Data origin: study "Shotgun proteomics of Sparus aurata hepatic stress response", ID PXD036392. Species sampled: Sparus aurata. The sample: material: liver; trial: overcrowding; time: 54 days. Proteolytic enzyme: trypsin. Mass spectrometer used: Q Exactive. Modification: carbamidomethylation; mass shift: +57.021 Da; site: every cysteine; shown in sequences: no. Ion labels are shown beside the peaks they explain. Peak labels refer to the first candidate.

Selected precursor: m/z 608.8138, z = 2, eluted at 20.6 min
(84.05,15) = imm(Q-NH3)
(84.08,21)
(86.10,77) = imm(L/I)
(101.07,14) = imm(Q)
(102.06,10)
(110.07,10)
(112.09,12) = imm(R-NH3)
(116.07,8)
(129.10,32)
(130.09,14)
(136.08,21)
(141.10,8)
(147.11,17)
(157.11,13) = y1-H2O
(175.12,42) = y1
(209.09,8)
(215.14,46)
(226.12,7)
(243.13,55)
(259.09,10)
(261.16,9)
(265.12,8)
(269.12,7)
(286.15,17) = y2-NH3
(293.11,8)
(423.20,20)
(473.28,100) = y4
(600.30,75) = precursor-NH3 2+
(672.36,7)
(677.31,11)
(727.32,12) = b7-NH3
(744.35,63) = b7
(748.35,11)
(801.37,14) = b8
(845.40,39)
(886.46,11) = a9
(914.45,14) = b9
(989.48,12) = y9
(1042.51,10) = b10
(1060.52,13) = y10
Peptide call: RAAAMQDGLQR
ID confidence: almost certain, 99%
Intensity explained: 57%
Cleavages seen: 6 of 10
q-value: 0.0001
From protein: Formimidoyltransferase-cyclodeaminase (FTCD, A0A671YZ77)
Position in protein: 435-445
Protein's organism: Sparus aurata